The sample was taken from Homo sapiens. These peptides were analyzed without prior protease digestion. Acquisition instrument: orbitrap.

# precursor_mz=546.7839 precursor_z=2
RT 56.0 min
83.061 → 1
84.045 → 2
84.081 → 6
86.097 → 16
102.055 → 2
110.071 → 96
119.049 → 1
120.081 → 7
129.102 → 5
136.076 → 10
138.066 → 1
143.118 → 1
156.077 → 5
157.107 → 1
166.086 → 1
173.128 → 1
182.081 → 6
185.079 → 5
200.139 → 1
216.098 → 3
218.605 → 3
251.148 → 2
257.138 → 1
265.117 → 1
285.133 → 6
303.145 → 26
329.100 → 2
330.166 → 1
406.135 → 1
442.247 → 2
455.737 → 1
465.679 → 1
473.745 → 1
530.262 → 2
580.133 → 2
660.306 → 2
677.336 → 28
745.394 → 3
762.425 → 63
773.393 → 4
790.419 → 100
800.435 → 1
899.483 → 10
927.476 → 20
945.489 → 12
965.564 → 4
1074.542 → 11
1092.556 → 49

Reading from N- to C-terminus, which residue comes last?
The residue is phenylalanine (F).

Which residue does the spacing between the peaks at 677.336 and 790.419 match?
The match is leucine or isoleucine (L/I): gap 113.083, residue mass 113.084.

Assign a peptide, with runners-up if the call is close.
RYQATGLHF
Conf.: 0.99

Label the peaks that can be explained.
84.045 -> imm(Q-NH3); 86.097 -> imm(L/I); 110.071 -> imm(H); 120.081 -> imm(F); 136.076 -> imm(Y); 166.086 -> y1; 251.148 -> internal LH; 285.133 -> y2-H2O; 303.145 -> y2; 330.166 -> b6-H2O²⁺; 660.306 -> b6-NH3; 677.336 -> b6; 762.425 -> a7; 773.393 -> y7; 790.419 -> b7; 899.483 -> a8; 927.476 -> b8; 1092.556 -> precursor

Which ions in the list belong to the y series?
y1, y2 and y7.